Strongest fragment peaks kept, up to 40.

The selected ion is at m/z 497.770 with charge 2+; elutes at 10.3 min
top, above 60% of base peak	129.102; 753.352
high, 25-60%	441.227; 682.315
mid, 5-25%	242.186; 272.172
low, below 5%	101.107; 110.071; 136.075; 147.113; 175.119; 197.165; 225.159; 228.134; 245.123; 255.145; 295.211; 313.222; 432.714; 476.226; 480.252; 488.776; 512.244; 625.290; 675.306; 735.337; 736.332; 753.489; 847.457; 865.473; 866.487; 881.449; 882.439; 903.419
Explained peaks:
- y1 +R, 175.119
- y5, 625.290
- y6 +G, 682.315
- y7 +A, 753.352
- y8 +K, 881.449
- y8++, 441.227
- b2 +LK, 242.186
- b3 +A, 313.222
- y2-NH3, 245.123
- y7-H2O, 735.337
- y7-NH3, 736.332
- y8-NH3++, 432.714
- b2-NH3, 225.159
- b3-H2O, 295.211
- imm. K, 101.107
Assignment: LKAGESFSR (firm, 99%)
Modified residues: none
Molecular formula: C43H71N13O14
Cleavages seen: 5 of 8
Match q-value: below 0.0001
Protein match: PpiC-type peptidyl-prolyl cis-trans isomerase (Amuc_0167, B2ULW7)
Location: 239-247
Observed mass: 993.525 Da

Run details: The sample was obtained from Akkermansia muciniphila ATCC BAA-835. The sample: strain: MucT (ATCC BAA-835); material: cells; medium: basal medium; treatment: vehicle control; time: 21 h. Digestion was done with trypsin. The measurements used Orbitrap Exploris 480 as the mass spectrometer and HCD for fragmentation.